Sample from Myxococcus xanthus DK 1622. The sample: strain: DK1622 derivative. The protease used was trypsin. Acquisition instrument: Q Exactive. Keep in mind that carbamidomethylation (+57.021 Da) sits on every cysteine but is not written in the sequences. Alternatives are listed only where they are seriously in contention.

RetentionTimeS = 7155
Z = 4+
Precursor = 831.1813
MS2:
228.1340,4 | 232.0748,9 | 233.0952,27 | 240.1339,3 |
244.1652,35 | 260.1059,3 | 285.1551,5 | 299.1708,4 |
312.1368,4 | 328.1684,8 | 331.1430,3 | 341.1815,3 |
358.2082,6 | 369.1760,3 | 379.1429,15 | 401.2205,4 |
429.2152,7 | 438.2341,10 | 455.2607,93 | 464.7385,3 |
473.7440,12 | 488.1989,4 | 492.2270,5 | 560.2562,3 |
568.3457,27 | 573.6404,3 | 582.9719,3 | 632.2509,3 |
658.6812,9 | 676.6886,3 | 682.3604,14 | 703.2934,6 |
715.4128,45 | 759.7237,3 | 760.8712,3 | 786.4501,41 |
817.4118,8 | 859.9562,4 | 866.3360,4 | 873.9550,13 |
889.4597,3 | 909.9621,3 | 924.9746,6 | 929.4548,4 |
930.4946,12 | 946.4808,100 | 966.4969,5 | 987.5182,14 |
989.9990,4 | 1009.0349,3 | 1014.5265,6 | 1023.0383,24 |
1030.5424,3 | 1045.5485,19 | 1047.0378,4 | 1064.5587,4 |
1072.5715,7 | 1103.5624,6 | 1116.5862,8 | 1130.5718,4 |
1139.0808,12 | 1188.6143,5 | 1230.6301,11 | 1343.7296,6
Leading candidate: MTPVMCGSAYKNKGVQLLLNAVCAFLPNPK
Estimated probability: 90%
Mass error: +1.7 ppm | Share of listed intensity explained: 76% | Bonds covered: 14 of 29 | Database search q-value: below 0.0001 | Species: Myxococcus xanthus | Neutral mass: 3320.696 Da | Order not fixed by the main ion series: M1-T2, P3-V4, C6-L18, P29-K30
Fragment assignments: 228.1340 y4^2, 232.0748 CA internal, 233.0952 b2, 244.1652 y2, 260.1059 VC internal, 285.1551 GVQ internal, 299.1708 LNA internal, 312.1368 b3-H2O, 328.1684 PVM internal, 331.1430 AVC internal, 341.1815 y3-NH3, 358.2082 y3, 379.1429 CAF internal, 401.2205 a4, 429.2152 b4, 438.2341 y4-NH3, 455.2607 y4, 473.7440 y8^2, 488.1989 PVMC internal, 492.2270 CAFL internal, 560.2562 b5, 568.3457 y5, 632.2509 PVMCGS internal, 715.4128 y6, 759.7237 b21^3, 786.4501 y7, 929.4548 y8-NH3, 946.4808 y8, 989.9990 b18^2, 1030.5424 y28^3, 1045.5485 y9, 1103.5624 b20^2, 1116.5862 y10, 1130.5718 b21-NH3^2, 1139.0808 b21^2, 1188.6143 b22^2, 1230.6301 y11